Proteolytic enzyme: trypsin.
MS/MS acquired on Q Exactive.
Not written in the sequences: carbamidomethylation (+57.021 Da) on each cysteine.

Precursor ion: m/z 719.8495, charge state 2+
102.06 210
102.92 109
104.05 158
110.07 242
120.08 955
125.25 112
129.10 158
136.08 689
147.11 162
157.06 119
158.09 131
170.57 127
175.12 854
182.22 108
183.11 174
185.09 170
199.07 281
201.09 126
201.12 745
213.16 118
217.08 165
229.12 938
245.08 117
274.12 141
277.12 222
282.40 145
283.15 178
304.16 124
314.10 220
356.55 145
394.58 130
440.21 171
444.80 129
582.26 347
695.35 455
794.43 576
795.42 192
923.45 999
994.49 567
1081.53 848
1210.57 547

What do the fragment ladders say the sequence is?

The 2+ precursor ion, m/z 719.8495, has neutral mass 1437.684 Da.

y fragments, read from the C-terminus, starting with one water and one proton (19.018):
y1 175.12: +156.10 = R
y2 304.16: +129.04 = E
y4 582.26: +278.10 = a mass that would fit D + Y, or F + M
y5 695.35: +113.09 = L/I
y6 794.43: +99.08 = V
y7 923.45: +129.02 = E
y8 994.49: +71.04 = A
y9 1081.53: +87.04 = S
y10 1210.57: +129.04 = E
What remains between the final y ion and the whole peptide (MH+)? 228.12 = a mass that would fit D + L/I, or E + V

Together the steps give (228.12 Da)ESAEVL(278.10 Da)ER, with each open stretch written as its mass. Read L as L or I.

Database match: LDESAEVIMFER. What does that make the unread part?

Gap 228.12 -> LD (228.111)
Gap 278.10 -> MF (278.109)
Total: 1437.681 Da calculated, 1437.684 Da from the precursor.

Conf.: 0.99
Peak labels:
  102.06 immonium E
  104.05 immonium M
  120.08 immonium F
  158.09 y(1)-NH3
  175.12 y(1)
  199.07 internal-ES-H2O
  201.09 internal-AE
  201.12 a(2)
  213.16 internal-VI
  217.08 internal-ES
  229.12 b(2)
  245.08 internal-DE
  277.12 internal-FE
  304.16 y(2)
  582.26 y(4)
  695.35 y(5)
  794.43 y(6)
  923.45 y(7)
  994.49 y(8)
  1081.53 y(9)
  1210.57 y(10)